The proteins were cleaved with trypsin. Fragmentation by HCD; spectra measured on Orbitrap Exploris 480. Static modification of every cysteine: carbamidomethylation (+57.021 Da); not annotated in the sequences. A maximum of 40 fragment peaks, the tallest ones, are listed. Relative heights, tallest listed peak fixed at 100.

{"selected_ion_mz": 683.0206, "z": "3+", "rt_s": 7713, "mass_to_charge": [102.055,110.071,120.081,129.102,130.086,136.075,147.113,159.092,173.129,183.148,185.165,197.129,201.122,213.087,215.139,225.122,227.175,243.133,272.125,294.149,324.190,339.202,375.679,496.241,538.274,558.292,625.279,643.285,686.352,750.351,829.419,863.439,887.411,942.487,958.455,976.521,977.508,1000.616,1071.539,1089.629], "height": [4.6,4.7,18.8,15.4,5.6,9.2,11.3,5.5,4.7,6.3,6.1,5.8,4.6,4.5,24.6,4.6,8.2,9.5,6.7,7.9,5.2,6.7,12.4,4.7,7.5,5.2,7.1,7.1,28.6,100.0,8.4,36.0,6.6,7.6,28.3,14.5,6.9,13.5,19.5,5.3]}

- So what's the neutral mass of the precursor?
  Computed: 2046.040 Da. Method: (m/z − 1.00728) × 3.

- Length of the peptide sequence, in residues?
  18 residues long.

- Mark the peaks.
  m/z 147.11: y1 +K
m/z 294.15: y2 +M[Oxidation]
m/z 538.27: y4 +MI
m/z 750.35: y6 +PD
m/z 375.68: y6(2+)
m/z 863.44: y7 +L
m/z 976.52: y8 +L
m/z 243.13: b2 +EI
m/z 643.29: b6
m/z 887.41: b8 +PF
m/z 958.46: b9 +A
m/z 1071.54: b10 +L
m/z 129.10: y1-18
m/z 130.09: y1-17
m/z 686.35: y6-64
m/z 225.12: b2-18
m/z 324.19: b3-18
m/z 496.24: b5-18
m/z 625.28: b6-18
m/z 102.06: a1
m/z 215.14: a2
m/z 213.09: int(PD)
m/z 227.18: int(LL)
m/z 272.13: int(VGD)
m/z 120.08: imm. F

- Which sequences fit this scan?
  EIVGDEPFALLLPDMIM[Oxidation]K
Match confidence: 0.90
Other contenders: EIVGDEPFALLLPDM[Oxidation]IMK (confidence 0.10)
Localization is not certain.

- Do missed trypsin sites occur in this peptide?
  None.